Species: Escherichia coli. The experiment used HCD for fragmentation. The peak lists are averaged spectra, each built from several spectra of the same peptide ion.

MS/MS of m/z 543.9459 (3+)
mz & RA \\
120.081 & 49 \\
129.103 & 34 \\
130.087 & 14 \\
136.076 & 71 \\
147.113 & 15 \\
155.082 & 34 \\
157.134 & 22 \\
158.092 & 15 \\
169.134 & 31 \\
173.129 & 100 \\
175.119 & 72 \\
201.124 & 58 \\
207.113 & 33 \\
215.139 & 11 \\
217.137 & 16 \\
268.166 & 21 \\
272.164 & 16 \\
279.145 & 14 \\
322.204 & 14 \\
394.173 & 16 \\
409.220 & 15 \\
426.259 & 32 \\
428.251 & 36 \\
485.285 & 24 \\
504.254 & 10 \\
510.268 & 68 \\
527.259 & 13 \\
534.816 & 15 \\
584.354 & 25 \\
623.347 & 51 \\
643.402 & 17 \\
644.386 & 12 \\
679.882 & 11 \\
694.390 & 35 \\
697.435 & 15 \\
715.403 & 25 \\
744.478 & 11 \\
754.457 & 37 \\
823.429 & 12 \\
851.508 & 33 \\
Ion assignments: {"Imm-F": 120.081, "y1-NH3+": 158.092, "y1+": 175.119, "b2+": 279.145, "b3+": 394.173, "y3+": 409.220, "y4+": 510.268, "y5+": 623.347, "y6+": 694.390, "y7+": 823.429}
Proposed peptide: [Formyl]-IHDKPSTEAITSFR
Match probability: 0.99
Mods: formylation on the N-terminus | Elemental formula: C71H112N20O24 | Theoretical neutral mass: 1628.8158 Da | Protein match: Ribonuclease R (rnr, P21499) | Protein positions: 485-498 | Stretches of unproven order: I1-H2, K4-T7, S12-F13